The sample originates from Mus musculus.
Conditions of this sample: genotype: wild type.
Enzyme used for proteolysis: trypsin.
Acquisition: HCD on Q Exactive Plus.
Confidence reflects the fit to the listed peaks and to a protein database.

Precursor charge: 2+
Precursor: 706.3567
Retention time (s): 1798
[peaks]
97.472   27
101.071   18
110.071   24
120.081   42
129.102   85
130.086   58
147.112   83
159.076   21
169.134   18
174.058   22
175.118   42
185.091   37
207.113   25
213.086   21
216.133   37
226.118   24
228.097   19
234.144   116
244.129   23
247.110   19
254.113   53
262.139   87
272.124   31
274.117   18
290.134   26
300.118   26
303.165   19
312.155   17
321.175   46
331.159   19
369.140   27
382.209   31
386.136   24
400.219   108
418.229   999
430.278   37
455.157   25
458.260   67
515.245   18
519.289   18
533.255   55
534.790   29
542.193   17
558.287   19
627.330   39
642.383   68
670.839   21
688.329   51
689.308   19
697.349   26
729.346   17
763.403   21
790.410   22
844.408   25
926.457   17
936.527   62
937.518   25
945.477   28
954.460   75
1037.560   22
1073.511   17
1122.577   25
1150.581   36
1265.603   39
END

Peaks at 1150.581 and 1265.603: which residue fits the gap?
A difference of 115.022 is observed; it matches aspartate (D), residue mass 115.027.

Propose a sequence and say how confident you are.
#1 ASSETPRPQPVDK: 0.90

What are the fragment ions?
| m/z | ion |
|---|---|
| 262.139 | y2 |
| 129.102 | y1-H2O |
| 147.112 | y1 |
| 954.460 | b9 |
| 458.260 | y4 |
| 936.527 | y8 |
| 130.086 | y1-NH3 |
| 1265.603 | b12 |
| 627.330 | y11^2+ |
| 1150.581 | b11 |
| 697.349 | precursor-H2O^2+ |
| 244.129 | y2-H2O |
| 1037.560 | y9 |
| 159.076 | b2 |
| 670.839 | y12^2+ |
| 228.097 | b3-H2O |
| 519.289 | y9^2+ |
| 101.071 | immonium Q |
| 312.155 | internal PVD |
| 729.346 | b7 |